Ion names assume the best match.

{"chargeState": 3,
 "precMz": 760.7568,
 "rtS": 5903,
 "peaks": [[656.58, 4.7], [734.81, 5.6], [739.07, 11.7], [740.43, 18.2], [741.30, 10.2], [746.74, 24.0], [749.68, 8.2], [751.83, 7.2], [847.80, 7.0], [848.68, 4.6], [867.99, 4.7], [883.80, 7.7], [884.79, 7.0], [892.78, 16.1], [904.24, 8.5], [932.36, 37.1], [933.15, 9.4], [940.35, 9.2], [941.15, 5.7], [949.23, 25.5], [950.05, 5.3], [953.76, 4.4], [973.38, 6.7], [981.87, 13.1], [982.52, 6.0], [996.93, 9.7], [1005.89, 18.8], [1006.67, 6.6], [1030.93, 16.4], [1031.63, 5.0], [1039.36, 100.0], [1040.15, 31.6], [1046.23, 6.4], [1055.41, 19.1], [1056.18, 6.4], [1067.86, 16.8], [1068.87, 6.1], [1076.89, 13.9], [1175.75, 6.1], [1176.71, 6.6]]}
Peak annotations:
* 656.58 = y(12)(2+)
* 892.78 = y(17)(2+)
* 949.23 = y(18)(2+) +I
* 1005.89 = y(19)(2+) +I
* 1055.41 = y(20)(2+) +V
* 932.36 = b(17)(2+)
* 981.87 = b(18)(2+) +V
* 1039.36 = b(19)(2+) +D
* 1067.86 = b(20)(2+) +G
Leading candidate: (carb)-QVIIATGSRPRMLPGLEVDGK (confidence 80%)
Precursor neutral mass: 2279.249 Da

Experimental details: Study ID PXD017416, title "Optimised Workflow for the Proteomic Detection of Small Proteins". Sample source (organism): Bacillus subtilis subsp. subtilis str. 168. Experimental condition: strain: 168 trp+; material: cells; extract: Lys-C digest; method: LTQ Orbitrap Elite, CID. Fragmentation used: CID. Low-resolution MS/MS; allow 0.5 m/z on fragment masses.